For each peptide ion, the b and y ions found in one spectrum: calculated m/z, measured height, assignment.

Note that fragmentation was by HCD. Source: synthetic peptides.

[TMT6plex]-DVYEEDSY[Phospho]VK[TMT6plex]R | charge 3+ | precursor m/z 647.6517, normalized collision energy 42
175.119 65 [y1]
266.692 9 [y2++]
316.226 6 [y3++]
345.197 90 [b1]
437.741 4 [y4++]
444.266 60 [b2]
481.257 100 [y5++]
532.377 4 [y2]
538.771 11 [y6++]
603.292 6 [y7++]
607.329 45 [b3]
631.445 2 [y3]
667.813 3 [y8++]
736.371 36 [b4]
749.345 9 [y9++]
798.879 8 [y10++]
865.414 14 [b5]
883.918 11 [b10++]
961.507 5 [y5]
980.441 31 [b6]
1067.473 8 [b7]
1076.534 3 [y6]
1205.577 1 [y7]
1310.503 1 [b8]
1334.619 2 [y8]
1409.571 1 [b9]

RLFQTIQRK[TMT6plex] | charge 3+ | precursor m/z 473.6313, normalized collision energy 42
270.192 13 [b2]
330.721 7 [y3++]
376.276 100 [y1]
417.261 35 [b3]
501.816 10 [y6++]
545.319 39 [b4]
575.351 30 [y7++]
631.893 47 [y8++]
646.367 34 [b5]
759.451 17 [b6]
887.510 12 [b7]

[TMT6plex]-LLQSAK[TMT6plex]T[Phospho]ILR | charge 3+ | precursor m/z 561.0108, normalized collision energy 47
175.119 100 [y1]
288.203 13 [y2]
343.254 66 [b1]
401.287 13 [y3]
456.338 45 [b2]
550.366 20 [b6++]
584.397 24 [b3]
671.429 18 [b4]
742.466 9 [b5]

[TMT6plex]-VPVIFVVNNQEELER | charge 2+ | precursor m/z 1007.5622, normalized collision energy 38
175.119 21 [y1]
304.162 3 [y2]
329.239 100 [b1]
417.246 10 [y3]
426.291 6 [b2]
525.360 12 [b3]
546.288 8 [y4]
638.444 8 [b4]
675.331 2 [y5]
785.512 6 [b5]
803.389 3 [y6]
884.581 4 [b6]
917.432 3 [y7]
983.649 2 [b7]
1031.475 5 [y8]
1130.544 7 [y9]
1229.612 5 [y10]
1376.680 7 [y11]
1489.765 4 [y12]
1685.886 15 [y14]

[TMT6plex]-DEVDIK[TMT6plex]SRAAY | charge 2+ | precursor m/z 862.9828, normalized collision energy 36
182.081 4 [y1]
345.197 40 [b1]
474.240 42 [b2]
480.257 6 [y4]
519.319 35 [y7++]
567.289 10 [y5]
573.308 17 [b3]
576.832 6 [y8++]
579.842 10 [b6++]
623.358 4 [b7++]
626.367 8 [y9++]
688.335 100 [b4]
690.888 48 [y10++]
701.409 28 [b8++]
736.927 10 [b9++]
772.446 17 [b10++]
801.419 14 [b5]
924.546 14 [y6]
1037.630 96 [y7]
1152.657 23 [y8]
1158.677 4 [b6]
1245.709 3 [b7]
1251.726 21 [y9]
1380.768 31 [y10]

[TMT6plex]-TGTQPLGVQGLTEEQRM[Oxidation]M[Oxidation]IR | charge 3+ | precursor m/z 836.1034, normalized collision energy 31
175.119 60 [y1]
331.218 40 [b1]
433.720 40 [y6++]
489.287 20 [b3]
617.346 100 [b4]
827.482 20 [b6]
884.504 40 [b7]
945.482 40 [y16++]
983.572 40 [b8]
1111.631 40 [b9]